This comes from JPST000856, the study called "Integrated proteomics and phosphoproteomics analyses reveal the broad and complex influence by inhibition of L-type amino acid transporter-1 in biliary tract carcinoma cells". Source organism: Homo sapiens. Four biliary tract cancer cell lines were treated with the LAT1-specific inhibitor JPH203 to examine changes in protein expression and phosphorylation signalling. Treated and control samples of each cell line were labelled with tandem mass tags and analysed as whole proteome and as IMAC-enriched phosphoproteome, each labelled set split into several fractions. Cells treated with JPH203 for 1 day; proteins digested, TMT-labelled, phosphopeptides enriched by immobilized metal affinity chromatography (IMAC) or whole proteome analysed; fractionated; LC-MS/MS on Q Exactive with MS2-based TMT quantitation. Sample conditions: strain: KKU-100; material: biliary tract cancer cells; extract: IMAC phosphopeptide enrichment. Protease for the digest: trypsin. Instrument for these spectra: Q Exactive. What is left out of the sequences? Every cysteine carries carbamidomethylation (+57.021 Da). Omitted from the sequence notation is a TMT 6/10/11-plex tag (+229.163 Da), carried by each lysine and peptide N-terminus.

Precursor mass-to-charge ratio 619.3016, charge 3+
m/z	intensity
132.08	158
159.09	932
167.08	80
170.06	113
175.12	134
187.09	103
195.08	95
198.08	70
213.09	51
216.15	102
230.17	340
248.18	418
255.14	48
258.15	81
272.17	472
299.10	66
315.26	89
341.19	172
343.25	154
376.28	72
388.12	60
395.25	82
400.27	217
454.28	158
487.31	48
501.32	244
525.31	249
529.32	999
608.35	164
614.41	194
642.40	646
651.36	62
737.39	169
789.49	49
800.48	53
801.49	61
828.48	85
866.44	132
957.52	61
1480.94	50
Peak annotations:
  159.09 immonium W
  175.12 y1
  230.17 intact tag
  255.14 y2-NH3
  272.17 y2
  315.26 a1
  341.19 y3-H3PO4
  343.25 b1
  400.27 b2
  454.28 y4-H3PO4
  501.32 a3
  525.31 y5-H3PO4
  529.32 b3
  614.41 a4
  642.40 b4
  800.48 a5
  828.48 b5
  957.52 b6
Leading candidate: LGELWEEM[Oxidation]ALS[Phospho]PR [99%]
Mods: oxidation on M8 and phosphorylation on S11 | Chemical formula: C76[13C]4H128N18[15N]O27PS | Mass error: +2.1 ppm | Explained intensity: 70% | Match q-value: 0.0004 | Protein match: G patch domain-containing protein 2-like (GPATCH2L, Q9NWQ4) | Residues: 21-33 | Organism: Homo sapiens | Stretches of unproven order: E7-S11